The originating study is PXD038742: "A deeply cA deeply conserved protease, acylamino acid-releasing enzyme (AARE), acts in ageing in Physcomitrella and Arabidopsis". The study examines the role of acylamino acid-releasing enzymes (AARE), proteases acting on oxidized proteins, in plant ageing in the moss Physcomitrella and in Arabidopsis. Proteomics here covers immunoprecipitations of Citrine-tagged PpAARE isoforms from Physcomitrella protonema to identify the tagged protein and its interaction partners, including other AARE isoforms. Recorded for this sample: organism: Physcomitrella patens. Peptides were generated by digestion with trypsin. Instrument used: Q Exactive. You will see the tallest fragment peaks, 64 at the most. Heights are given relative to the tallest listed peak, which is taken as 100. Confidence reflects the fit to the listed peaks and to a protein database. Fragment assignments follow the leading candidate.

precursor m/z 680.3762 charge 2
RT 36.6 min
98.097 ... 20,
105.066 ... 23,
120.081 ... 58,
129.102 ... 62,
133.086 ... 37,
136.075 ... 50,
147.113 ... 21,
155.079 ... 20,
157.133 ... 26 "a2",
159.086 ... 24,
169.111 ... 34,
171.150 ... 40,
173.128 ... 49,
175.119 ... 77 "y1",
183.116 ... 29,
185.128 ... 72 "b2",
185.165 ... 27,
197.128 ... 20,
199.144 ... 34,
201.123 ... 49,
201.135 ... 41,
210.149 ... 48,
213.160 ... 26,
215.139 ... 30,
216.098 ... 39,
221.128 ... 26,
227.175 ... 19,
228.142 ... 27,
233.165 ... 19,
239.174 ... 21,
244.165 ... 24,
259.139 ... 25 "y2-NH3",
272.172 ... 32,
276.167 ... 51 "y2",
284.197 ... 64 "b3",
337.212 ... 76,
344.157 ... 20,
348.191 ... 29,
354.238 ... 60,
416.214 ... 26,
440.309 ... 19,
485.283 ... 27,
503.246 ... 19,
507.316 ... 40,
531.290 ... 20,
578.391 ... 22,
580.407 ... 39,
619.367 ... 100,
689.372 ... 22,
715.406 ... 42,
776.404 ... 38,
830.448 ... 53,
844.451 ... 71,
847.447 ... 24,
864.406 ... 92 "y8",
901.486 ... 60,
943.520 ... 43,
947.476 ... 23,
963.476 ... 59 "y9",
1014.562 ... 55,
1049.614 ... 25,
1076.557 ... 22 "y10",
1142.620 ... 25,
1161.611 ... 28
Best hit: IAVIVGTVTDDTR
Confidence: 99%
Modified residues: none
Elemental formula: C58H102N16O21
Error: -2.0 ppm
Share of listed intensity explained: 20%
Protein: Large ribosomal subunit protein uL15/eL18 domain-containing protein (LOC112279155, A9U4T2)
Location: 78-90
Measured neutral mass: 1358.738 Da
Order taken from the database: I1-A2, G6-D11